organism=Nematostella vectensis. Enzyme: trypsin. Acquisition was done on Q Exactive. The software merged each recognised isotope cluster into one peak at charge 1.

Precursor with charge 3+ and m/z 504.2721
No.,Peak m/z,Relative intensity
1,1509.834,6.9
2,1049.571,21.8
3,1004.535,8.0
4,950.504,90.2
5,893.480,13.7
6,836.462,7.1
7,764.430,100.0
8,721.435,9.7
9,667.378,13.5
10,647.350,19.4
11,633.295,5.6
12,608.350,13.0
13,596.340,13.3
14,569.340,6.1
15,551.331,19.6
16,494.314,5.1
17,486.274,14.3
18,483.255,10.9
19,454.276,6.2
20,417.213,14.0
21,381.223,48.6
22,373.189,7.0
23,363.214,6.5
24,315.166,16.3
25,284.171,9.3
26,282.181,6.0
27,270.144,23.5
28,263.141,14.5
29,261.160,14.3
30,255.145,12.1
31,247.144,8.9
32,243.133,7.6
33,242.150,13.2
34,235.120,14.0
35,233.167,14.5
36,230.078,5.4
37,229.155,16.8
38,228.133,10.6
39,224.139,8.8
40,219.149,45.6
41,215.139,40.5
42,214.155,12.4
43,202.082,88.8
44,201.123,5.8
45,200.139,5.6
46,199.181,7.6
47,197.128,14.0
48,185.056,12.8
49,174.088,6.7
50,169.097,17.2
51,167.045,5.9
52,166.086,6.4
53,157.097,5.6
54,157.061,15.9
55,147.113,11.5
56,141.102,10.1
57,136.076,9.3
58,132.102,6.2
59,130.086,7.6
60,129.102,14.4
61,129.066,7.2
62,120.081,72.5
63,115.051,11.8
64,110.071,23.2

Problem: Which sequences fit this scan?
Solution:
* SNIFVGGDLNLPHK | confident, 99%

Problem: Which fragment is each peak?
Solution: 110.071 [immonium H], 115.051 [internal-GG], 120.081 [immonium F], 129.102 [y1-H2O], 130.086 [y1-NH3], 147.113 [y1], 157.097 [internal-VG], 174.088 [a2], 185.056 [b2-NH3], 200.139 [internal-NI-CO], 202.082 [b2], 219.149 [internal-FV-CO], 228.133 [internal-NI], 230.078 [internal-GGD], 235.120 [internal-PH], 247.144 [internal-FV], 261.160 [internal-IF], 284.171 [y2], 315.166 [b3], 363.214 [y3-H2O], 381.223 [y3], 608.350 [y5], 721.435 [y6], 836.462 [y7], 893.480 [y8], 950.504 [y9], 1049.571 [y10]

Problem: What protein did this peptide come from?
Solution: Microtubule-associated protein Jupiter (NEMVEDRAFT_v1g246076, A7SLR0), residues 100 to 113.

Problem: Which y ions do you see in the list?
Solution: y1, y2, y3, y5, y6, y7, y8, y9 and y10.